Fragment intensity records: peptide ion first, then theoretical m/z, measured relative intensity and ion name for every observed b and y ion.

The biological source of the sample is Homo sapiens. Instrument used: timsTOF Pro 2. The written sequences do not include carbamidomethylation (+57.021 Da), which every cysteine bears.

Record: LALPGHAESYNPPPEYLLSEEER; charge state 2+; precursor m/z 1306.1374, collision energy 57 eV
mz = 304.162 | intensity = 84 | ann = y2
mz = 562.247 | intensity = 55 | ann = y4
mz = 649.279 | intensity = 75 | ann = y5
mz = 660.383 | intensity = 69 | ann = b7
mz = 789.425 | intensity = 40 | ann = b8
mz = 1153.564 | intensity = 88 | ann = b11
mz = 1250.616 | intensity = 50 | ann = b12
mz = 1264.606 | intensity = 100 | ann = y10
mz = 1458.711 | intensity = 45 | ann = y12

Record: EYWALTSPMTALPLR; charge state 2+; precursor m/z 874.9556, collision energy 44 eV
mz = 293.113 | intensity = 62 | ann = b2
mz = 385.256 | intensity = 45 | ann = y3
mz = 479.193 | intensity = 89 | ann = b3
mz = 498.340 | intensity = 32 | ann = y4
mz = 550.230 | intensity = 79 | ann = b4
mz = 569.377 | intensity = 58 | ann = y5
mz = 663.314 | intensity = 58 | ann = b5
mz = 670.425 | intensity = 59 | ann = y6
mz = 764.361 | intensity = 41 | ann = b6
mz = 898.518 | intensity = 66 | ann = y8
mz = 985.550 | intensity = 85 | ann = y9
mz = 1079.487 | intensity = 70 | ann = b9
mz = 1086.598 | intensity = 100 | ann = y10
mz = 1270.719 | intensity = 54 | ann = y12

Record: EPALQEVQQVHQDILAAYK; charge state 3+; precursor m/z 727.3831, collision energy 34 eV
mz = 310.176 | intensity = 100 | ann = y2
mz = 381.213 | intensity = 95 | ann = y3
mz = 397.226 | intensity = 66 | ann = y7(2+)
mz = 452.250 | intensity = 62 | ann = y4
mz = 579.319 | intensity = 47 | ann = y10(2+)
mz = 793.445 | intensity = 56 | ann = y7
mz = 821.433 | intensity = 94 | ann = y14(2+)
mz = 885.463 | intensity = 27 | ann = y15(2+)
mz = 900.468 | intensity = 50 | ann = b16(2+)
mz = 921.504 | intensity = 69 | ann = y8
mz = 942.005 | intensity = 15 | ann = y16(2+)
mz = 1058.563 | intensity = 46 | ann = y9
mz = 1157.631 | intensity = 49 | ann = y10
mz = 1413.749 | intensity = 55 | ann = y12